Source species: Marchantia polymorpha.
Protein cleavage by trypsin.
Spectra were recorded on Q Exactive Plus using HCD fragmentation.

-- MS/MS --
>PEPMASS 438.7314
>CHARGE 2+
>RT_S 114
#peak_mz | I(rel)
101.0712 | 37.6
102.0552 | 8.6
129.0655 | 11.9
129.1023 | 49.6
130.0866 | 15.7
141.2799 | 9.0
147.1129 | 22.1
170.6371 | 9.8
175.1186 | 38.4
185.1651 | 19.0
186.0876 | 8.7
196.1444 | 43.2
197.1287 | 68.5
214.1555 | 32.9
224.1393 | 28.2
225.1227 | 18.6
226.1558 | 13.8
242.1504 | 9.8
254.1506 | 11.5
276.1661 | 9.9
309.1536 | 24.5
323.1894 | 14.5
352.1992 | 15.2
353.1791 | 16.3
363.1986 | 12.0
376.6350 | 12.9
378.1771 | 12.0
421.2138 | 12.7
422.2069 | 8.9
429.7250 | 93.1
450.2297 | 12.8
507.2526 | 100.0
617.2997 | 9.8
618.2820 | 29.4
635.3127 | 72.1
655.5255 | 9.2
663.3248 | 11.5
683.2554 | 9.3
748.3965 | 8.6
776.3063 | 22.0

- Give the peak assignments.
  a1 101.0712
y1 175.1186
int. QG 186.0876
a2 214.1555
b2-H2O 224.1393
b2-NH3 225.1227
b2 242.1504
y2 276.1661
y6-H2O(2+) 309.1536
b3-H2O 352.1992
b3-NH3 353.1791
y3 363.1986
precursor-H2O(2+) 429.7250
y4 450.2297
y5 507.2526
y6-H2O 617.2997
y6-NH3 618.2820
y6 635.3127
y7 748.3965

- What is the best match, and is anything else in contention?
  QLQGSSTR, high, 99%

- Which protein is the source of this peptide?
  ABC transporter B family member 25 (AXG93_3661s1460, A0A176VJR3), residues 633 to 640.